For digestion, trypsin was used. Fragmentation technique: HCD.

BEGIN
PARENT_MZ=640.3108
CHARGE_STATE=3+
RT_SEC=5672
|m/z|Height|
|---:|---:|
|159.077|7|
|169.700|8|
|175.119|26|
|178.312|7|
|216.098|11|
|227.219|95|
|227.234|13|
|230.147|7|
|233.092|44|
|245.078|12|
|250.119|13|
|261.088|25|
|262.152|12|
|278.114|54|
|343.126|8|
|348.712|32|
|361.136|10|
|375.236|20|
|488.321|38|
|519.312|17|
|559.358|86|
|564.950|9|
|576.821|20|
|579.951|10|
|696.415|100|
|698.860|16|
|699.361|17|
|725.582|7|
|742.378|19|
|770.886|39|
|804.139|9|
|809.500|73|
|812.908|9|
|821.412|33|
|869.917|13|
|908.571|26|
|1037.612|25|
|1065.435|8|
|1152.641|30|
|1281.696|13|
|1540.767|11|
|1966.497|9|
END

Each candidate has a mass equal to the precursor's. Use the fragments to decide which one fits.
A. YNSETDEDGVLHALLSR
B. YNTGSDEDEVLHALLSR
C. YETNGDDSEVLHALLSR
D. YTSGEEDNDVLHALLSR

The answer is B. b and y ions with a match: 11 for A, 19 for B, 11 for C and 9 for D.

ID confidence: confident, 99%
Identified fragments:
175.119 y1+
262.152 y2+
375.236 y3+
488.321 y4+
559.358 y5+
696.415 y6+
348.712 y6++
809.500 y7+
908.571 y8+
1037.612 y9+
519.312 y9++
1152.641 y10+
576.821 y10++
698.860 y12++
742.378 y13++
1540.767 y14+
770.886 y14++
821.412 y15++
278.114 b2+
869.917 y16-NH3++
261.088 b2-NH3+
250.119 a2+
159.077 TG internal
216.098 NT internal
245.078 DE internal
361.136 TGSD internal
699.361 y12++ isotope